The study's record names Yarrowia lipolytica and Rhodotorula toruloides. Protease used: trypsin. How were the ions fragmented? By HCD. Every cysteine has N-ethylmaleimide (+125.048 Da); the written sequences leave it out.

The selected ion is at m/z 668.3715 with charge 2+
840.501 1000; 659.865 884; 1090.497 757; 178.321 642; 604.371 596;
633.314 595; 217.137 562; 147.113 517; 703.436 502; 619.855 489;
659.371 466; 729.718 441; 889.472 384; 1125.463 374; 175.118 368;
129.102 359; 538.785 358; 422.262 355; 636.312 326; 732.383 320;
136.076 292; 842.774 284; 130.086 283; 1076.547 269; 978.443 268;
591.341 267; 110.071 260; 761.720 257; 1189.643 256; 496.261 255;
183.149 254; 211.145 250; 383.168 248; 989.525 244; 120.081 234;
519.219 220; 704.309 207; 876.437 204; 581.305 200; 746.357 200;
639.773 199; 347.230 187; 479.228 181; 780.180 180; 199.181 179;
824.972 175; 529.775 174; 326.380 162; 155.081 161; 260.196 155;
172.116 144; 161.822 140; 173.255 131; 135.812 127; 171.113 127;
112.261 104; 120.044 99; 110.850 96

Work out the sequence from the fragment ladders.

Precursor m/z 668.3715 at 2+ works out to 1334.728 Da neutral mass.

From the C-terminus, the y series, with water plus one proton (19.018) as its origin:
y1 147.113: +128.095 = K
y2 260.196: +113.083 = L/I
y3 347.230: +87.034 = S
y? 604.371: +257.141 = possibly E + K, or R + T (order not shown)
y? 703.436: +99.065 = V
y? 840.501: +137.065 = H
Mass difference, last y ion to MH+: 495.23 = a gap of unknown composition

b series from the N-terminal end, starting value H+ (1.007):
b2 155.081: +154.074 = possibly G + P (order not shown)
b4 383.168: +228.087 = possibly M + P, or N + N (order not shown)
b5 496.261: +113.093 = L/I
b6 633.314: +137.053 = H
b7 732.383: +99.069 = V
b9 876.437: +144.054 = possibly G + S (order not shown)
b10 989.525: +113.088 = L/I
b11 1076.547: +87.022 = S
b12 1189.643: +113.096 = L/I
From the last b ion up to MH+ less water: 128.08 = K

That gives <154.074><228.087>LHV<144.054>LSLK; these steps do not settle the rest. Any L could be I.

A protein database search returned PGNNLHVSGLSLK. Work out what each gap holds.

154.074 Da is PG, whose residues add up to 154.074.
228.087 Da is NN, whose residues add up to 228.086.
144.054 Da is SG, whose residues add up to 144.053.
Peptide mass: 1334.731 Da (calculated).

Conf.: 99%
Fragment ions: 147.11 = y1+; 260.20 = y2+; 347.23 = y3+; 604.37 = y6+; 703.44 = y7+; 840.50 = y8+; 591.34 = y11++; 619.86 = y12++; 155.08 = b2+; 383.17 = b4+; 496.26 = b5+; 633.31 = b6+; 732.38 = b7+; 876.44 = b9+; 989.53 = b10+; 1076.55 = b11+; 538.79 = b11++; 1189.64 = b12+; 129.10 = y1-H2O+; 130.09 = y1-NH3+; 479.23 = b5-NH3+; 529.78 = b11-H2O++; 659.37 = precursor-H2O++; 659.87 = precursor-NH3++; 171.11 = int. GL; 110.07 = imm. H